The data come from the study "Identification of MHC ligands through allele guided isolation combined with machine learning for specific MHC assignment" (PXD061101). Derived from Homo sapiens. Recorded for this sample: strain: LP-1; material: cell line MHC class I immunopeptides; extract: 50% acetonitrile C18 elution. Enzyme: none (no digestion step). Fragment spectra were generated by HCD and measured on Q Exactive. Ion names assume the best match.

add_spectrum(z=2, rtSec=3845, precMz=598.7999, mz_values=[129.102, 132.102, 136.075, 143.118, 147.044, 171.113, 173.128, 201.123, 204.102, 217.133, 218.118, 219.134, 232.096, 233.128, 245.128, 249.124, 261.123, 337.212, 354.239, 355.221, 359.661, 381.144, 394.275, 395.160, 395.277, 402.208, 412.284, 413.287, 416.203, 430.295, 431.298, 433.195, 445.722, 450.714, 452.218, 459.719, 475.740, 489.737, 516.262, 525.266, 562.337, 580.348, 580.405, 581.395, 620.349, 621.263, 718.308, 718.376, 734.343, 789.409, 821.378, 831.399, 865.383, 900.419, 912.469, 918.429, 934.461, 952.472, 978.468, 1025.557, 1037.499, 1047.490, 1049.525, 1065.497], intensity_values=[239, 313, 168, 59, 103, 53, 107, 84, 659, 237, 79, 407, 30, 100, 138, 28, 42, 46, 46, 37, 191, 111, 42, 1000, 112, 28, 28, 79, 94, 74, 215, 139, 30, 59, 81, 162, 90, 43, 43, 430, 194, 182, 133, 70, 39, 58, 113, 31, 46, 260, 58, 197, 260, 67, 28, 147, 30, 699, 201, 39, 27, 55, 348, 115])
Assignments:
y_1 +L: 132.102
y_2 +S: 219.134
y_6: 718.376
y_7 +A: 789.409
y_8 +Y: 952.472
y_9 +P: 1049.525
y_9(2+): 525.266
b_2 +FP: 245.128
b_7: 865.383
b_7(2+): 433.195
b_8 +L: 978.468
b_8(2+): 489.737
b_9 +S: 1065.497
y_2-H2O: 201.123
y_8-H2O: 934.461
y_9-H2O(2+): 516.262
b_9-H2O: 1047.490
a_2: 217.133
a_9: 1037.499
internal PY-CO: 233.128
internal PY: 261.123
Y immonium: 136.075
Potential peptides:
  FPYARDDLSL	99%
Elemental formula: C55H81N13O17 | Calculated monoisotopic mass: 1195.5873 Da | Share of listed intensity explained: 44% | Neutral mass: 1195.585 Da